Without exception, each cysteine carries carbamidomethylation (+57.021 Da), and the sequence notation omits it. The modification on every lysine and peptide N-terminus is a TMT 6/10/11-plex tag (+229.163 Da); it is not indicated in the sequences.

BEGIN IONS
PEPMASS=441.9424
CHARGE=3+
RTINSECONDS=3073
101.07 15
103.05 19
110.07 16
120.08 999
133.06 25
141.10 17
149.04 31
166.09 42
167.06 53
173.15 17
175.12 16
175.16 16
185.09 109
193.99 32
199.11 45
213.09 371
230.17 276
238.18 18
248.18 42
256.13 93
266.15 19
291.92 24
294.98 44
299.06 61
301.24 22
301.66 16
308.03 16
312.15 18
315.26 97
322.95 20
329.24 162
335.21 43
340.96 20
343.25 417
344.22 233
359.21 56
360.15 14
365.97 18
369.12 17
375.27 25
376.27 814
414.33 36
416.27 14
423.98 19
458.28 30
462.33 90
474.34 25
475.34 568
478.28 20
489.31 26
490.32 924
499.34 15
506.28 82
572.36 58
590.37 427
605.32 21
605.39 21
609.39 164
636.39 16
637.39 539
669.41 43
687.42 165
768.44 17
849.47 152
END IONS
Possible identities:
* LFFPDVK - 0.99
Mods: only the fixed ones; Formula: C60[13C]8H104N10[15N]2O14; Matched intensity: 83%; Cleavages seen: 6 of 6; Protein: Glucosylglycerol-phosphate synthase (DQK91_06825, A0A6P1ZLR7); Position in protein: 213-219; Precursor neutral mass: 1322.805 Da
Assigned peaks:
- 376.27: y1
- 475.34: y2
- 238.18: y2^2+
- 590.37: y3
- 687.42: y4
- 344.22: y4^2+
- 343.25: b1
- 490.32: b2
- 637.39: b3
- 849.47: b5
- 572.36: y3-H2O
- 669.41: y4-H2O
- 335.21: y4-H2O^2+
- 315.26: a1
- 462.33: a2
- 609.39: a3
- 185.09: int. PD-CO
- 213.09: int. PD
- 312.15: int. PDV
- 360.15: int. FPD
- 120.08: immonium F
- 230.17: intact tag

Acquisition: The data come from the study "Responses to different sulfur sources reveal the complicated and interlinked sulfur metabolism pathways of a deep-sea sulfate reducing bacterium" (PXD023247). This sample is of Oceanidesulfovibrio marinus origin. Recorded for this sample: run type: fraction series; strain: CS1; material: cells. The protease used was trypsin. Fragment spectra were generated by HCD and measured on Q Exactive Plus.